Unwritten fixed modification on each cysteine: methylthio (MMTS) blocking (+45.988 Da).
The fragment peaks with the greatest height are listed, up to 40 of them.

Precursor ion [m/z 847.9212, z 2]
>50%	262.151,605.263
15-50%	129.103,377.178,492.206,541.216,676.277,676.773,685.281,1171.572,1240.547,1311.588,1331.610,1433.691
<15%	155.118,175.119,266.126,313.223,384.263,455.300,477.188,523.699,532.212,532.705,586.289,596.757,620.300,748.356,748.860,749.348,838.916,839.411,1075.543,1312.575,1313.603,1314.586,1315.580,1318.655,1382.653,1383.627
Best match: KALAAGGYDVEKN[Deamidated]N[Deamidated]SR
Chance of being right: 99%
Error: +0.4 ppm | Neutral mass: 1693.828 Da
Interpreted peaks: 175.119 y1 | 262.151 y2 | 377.178 y3 | 492.206 y4 | 620.300 y5 | 749.348 y6 | 1240.547 y11 | 1311.588 y12 | 748.356 y14(2+) | 313.223 b3 | 384.263 b4 | 455.300 b5 | 1075.543 b11 | 1318.655 b13 | 1433.691 b14 | 838.916 prec-18(2+) | 839.411 prec-17(2+) | 748.860 y14(2+) isotope

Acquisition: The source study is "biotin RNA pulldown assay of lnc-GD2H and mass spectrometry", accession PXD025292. Sampled organism(s): Mus musculus. Sample conditions: strain: C2C12; material: myoblast cell protein extract; treatment: biotinylated lnc-GD2H RNA pulldown; extract: streptavidin RNA pulldown, excised gel band. The protease used was trypsin. Spectra from Q Exactive.